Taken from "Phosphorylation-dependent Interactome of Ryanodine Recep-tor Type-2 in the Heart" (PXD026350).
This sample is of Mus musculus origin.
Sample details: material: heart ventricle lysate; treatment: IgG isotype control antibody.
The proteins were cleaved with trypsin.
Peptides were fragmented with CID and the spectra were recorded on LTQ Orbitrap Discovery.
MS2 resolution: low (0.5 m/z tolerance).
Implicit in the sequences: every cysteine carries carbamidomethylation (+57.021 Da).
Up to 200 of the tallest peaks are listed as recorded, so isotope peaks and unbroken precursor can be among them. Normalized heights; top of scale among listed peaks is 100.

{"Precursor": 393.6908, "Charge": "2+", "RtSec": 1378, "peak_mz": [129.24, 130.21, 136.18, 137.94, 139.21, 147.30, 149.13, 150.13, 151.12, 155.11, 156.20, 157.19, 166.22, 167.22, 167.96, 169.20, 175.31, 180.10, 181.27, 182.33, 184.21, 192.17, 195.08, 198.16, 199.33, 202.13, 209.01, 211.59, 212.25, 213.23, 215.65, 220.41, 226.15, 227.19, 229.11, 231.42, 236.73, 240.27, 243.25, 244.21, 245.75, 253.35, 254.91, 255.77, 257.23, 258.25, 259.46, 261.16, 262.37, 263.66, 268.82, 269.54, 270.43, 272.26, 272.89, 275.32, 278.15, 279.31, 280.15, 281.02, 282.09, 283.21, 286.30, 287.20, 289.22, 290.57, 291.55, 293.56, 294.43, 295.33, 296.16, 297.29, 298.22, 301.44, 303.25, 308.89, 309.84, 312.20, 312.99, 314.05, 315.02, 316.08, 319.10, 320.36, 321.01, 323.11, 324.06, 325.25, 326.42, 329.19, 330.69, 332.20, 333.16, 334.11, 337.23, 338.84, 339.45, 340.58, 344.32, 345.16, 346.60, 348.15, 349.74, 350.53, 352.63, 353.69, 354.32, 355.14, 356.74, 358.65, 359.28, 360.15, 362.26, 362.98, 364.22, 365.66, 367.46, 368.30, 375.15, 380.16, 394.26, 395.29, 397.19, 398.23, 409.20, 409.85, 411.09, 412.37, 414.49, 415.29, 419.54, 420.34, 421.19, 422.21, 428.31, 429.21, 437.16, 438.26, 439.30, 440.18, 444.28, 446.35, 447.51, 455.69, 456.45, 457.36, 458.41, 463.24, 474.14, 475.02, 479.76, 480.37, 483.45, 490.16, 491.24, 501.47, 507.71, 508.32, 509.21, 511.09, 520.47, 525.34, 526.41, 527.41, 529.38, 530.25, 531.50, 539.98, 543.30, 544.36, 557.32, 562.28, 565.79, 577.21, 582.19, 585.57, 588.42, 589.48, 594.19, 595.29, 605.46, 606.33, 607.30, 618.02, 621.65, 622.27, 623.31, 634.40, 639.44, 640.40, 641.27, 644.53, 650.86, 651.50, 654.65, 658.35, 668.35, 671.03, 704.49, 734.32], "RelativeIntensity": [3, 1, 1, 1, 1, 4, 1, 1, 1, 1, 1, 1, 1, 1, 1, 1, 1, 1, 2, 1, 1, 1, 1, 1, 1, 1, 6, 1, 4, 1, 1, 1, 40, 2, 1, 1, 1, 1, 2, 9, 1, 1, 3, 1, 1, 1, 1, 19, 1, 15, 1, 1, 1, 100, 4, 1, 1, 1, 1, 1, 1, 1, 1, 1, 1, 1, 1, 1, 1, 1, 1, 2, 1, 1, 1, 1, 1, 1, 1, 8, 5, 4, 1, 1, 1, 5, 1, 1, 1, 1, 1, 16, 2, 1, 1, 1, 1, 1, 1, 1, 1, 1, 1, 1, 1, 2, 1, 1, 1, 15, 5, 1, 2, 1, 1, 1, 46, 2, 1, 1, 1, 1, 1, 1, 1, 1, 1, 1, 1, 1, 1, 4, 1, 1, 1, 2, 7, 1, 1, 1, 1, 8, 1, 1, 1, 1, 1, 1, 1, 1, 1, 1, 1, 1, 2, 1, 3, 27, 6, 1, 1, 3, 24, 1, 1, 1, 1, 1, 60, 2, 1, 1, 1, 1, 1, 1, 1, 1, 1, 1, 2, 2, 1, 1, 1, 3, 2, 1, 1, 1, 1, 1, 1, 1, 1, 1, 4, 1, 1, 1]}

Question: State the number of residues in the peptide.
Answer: Its length is 7 residues.

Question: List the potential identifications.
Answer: ENPNANK
Match probability: 99%
Next best: nothing close

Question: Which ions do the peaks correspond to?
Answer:
129.24	y1-H2O
147.30	y1
226.15	b2-H2O
244.21	b2
261.16	y2
272.26	y5^2
323.11	b3-H2O
332.20	y3
429.21	y4-NH3
437.16	b4-H2O
438.26	b4-H2O iso1
446.35	y4
447.51	y4 iso1
508.32	b5-H2O
525.34	y5-H2O
526.41	b5
527.41	b5 iso1
543.30	y5
544.36	y5 iso1
622.27	b6-H2O

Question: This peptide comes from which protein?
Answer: Myosin-6 (Myh6, Q02566), residues 208 to 214.

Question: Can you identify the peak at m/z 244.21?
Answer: The signal at m/z 244.21 is annotated b2: the first 2 residues (EN), charge 1+.